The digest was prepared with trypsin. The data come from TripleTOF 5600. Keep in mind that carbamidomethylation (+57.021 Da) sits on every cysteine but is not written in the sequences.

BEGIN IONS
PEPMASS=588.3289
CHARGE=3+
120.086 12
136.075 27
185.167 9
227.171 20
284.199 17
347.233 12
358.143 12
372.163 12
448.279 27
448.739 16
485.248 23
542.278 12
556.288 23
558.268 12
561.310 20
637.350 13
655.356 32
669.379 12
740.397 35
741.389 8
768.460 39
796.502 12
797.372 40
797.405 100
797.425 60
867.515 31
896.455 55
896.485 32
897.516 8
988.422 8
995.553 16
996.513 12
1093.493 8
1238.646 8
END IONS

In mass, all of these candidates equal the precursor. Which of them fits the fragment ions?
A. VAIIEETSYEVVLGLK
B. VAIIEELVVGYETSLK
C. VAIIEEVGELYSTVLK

VAIIEELVVGYETSLK (B).

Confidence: 0.99
Fragment annotation: 797.41 is y7+, 768.46 is b7+, 740.40 is y6+, 655.36 is b6+, 896.49 is y8+, 867.52 is b8+, 136.08 is imm(Y), 448.28 is y4+, 284.20 is b3+, 448.74 is y8++, 995.55 is y9+, 637.35 is b6-H2O+, 347.23 is y3+